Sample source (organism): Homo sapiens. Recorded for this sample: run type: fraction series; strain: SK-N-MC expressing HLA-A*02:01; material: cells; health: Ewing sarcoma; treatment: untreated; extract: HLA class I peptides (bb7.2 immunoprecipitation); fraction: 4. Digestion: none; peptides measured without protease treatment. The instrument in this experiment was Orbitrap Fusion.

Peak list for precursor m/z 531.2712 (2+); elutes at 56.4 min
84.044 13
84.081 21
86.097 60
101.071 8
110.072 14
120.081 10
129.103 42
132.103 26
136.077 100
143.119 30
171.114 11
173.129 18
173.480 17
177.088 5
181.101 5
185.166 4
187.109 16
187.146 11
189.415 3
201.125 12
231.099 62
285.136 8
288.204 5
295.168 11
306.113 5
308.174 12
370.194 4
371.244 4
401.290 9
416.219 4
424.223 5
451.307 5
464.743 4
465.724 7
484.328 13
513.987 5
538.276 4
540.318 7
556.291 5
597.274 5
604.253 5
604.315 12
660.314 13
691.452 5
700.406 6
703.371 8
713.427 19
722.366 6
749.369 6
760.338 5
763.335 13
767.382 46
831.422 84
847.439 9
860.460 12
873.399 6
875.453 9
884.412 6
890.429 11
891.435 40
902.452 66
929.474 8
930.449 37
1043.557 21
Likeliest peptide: GLKTGM(ox)YYL
Probability correct: 98%
Close rivals: none
Modified residues: oxidation on M6
Error: +1.4 ppm
Matched intensity: 47%
Cleavages seen: 5 of 8
Taxon: Homo sapiens
Measured neutral mass: 1060.528 Da
Peak annotations: 84.081 [immonium K-17] | 86.097 [immonium L/I] | 132.103 [y(1)] | 136.077 [immonium Y] | 143.119 [a(2)] | 171.114 [b(2)] | 295.168 [y(2)] | 306.113 [internal TGM(ox)] | 465.724 [b(8)^2] | 540.318 [b(6)-64] | 604.315 [b(6)] | 749.369 [b(7)-18] | 763.335 [y(6)] | 767.382 [b(7)] | 891.435 [y(7)] | 902.452 [a(8)] | 930.449 [b(8)]